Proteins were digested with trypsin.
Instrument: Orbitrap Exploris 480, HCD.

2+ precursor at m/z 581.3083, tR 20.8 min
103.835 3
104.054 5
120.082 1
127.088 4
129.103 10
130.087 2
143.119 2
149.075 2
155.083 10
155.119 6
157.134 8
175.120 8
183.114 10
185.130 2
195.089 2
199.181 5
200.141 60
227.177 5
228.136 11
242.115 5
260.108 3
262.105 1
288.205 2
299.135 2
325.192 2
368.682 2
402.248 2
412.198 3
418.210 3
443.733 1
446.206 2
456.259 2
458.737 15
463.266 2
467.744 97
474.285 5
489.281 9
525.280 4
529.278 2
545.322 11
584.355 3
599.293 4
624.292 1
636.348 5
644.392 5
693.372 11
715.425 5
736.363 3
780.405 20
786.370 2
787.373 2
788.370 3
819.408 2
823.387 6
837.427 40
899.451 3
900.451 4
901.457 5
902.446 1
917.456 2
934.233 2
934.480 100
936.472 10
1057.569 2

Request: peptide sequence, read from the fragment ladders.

Taking the precursor at m/z 581.3083 with its charge of 2+, we get a neutral mass of 1160.602 Da.

y series | from C-terminus | start H2O + H+ (19.018):
y1 175.120: +156.102 = R
y3 402.248: +227.128 = possibly A + R, or L/I + N, or Q + V (order not shown)
y4 489.281: +87.033 = S
y5 636.348: +147.067 = F
y6 693.372: +57.024 = G
y7 780.405: +87.033 = S
y8 837.427: +57.022 = G
y9 934.480: +97.053 = P
Subtracting the last y ion from MH+: 227.13 = possibly A + R, or L/I + N, or Q + V (order not shown)

b series read N-terminus first; origin at a proton (1.007):
b2 228.136: +227.129 = possibly A + R, or L/I + N, or Q + V (order not shown)
b3 325.192: +97.056 = P

Together the steps give (227.129 Da)PGSGFS(227.128 Da)R, with each open stretch written as its mass.

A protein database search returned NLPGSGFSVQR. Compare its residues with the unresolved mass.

NL weighs 227.127, for the gap of 227.129.
VQ weighs 227.127, for the gap of 227.128.
The whole peptide comes to 1160.594 Da, against 1160.602 measured.

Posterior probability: 99%
Fragment annotation: 120.082 -> imm. F | 127.088 -> internal PG-CO | 155.083 -> internal PG | 175.120 -> y1 | 200.141 -> a2 | 228.136 -> b2 | 242.115 -> internal PGS | 299.135 -> internal PGSG | 325.192 -> b3 | 402.248 -> y3 | 446.206 -> internal PGSGF | 458.737 -> y9-H2O++ | 467.744 -> y9++ | 489.281 -> y4 | 636.348 -> y5 | 693.372 -> y6 | 780.405 -> y7 | 819.408 -> y8-H2O | 837.427 -> y8 | 917.456 -> y9-NH3 | 934.480 -> y9